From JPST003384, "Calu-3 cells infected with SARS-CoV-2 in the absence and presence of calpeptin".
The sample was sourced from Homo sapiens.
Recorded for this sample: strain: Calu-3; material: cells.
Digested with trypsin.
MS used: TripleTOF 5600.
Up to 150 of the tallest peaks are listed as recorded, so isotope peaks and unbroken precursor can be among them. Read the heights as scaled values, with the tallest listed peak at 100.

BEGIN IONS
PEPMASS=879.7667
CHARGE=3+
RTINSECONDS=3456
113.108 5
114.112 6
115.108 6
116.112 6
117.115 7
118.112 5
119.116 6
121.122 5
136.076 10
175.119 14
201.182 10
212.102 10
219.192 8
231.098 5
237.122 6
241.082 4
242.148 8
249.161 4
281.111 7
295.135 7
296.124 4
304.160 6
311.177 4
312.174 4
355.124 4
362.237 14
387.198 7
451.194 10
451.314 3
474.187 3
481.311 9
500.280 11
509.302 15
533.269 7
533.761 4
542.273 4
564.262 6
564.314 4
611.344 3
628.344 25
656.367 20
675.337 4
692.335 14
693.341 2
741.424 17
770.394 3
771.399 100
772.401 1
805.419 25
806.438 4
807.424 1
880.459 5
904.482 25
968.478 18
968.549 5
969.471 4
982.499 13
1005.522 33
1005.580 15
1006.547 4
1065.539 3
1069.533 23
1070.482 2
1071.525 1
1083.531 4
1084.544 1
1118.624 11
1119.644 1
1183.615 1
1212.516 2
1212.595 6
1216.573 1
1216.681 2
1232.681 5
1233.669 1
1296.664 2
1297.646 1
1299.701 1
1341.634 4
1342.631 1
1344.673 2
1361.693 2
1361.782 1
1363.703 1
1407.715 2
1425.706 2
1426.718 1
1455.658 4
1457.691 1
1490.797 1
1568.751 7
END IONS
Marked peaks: 175.119: y1 +R | 304.160: y2 +E | 451.194: y3 +M[+15.9949] | 692.335: y5 +QL | 805.419: y6 +L | 968.478: y7 +Y | 1069.533: y8 +T | 1296.664: y10 +NL | 1425.706: y11 +E | 362.237: b1 +[+304.2054]-G | 509.302: b2 +F | 656.367: b3 +F | 771.399: b4 +D | 982.499: b6 +PN | 1083.531: b7 +T | 1212.595: b8 +E | 1341.634: b9 +E | 1455.658: b10 +N | 1568.751: b11 +L | 387.198: y3-CH4SO | 500.280: y4-CH4SO | 628.344: y5-CH4SO | 741.424: y6-CH4SO | 904.482: y7-CH4SO | 1118.624: y9-CH4SO | 1407.715: y11-H2O | 1065.539: b7-H2O | 481.311: a2 | 212.102: internal PN | 231.098: internal TE | 242.148: internal LQ | 136.076: imm Y | 113.108: reporter | 114.112: reporter | 115.108: reporter | 116.112: reporter | 117.115: reporter | 118.112: reporter | 119.116: reporter | 121.122: reporter | 693.341: y5+i | 772.401: b4+i | 1342.631: b9+i | 1426.718: y11+i
Suggested sequence: [+304.2054]-GFFDPNTEENLTYLQLM[+15.9949]ER
Certainty: 0.99
Formula: C110[13C]7H177N28[15N]O38S | Calculated monoisotopic mass: 2636.2735 Da | Mass error: +1.8 ppm | Bonds covered: 16 of 18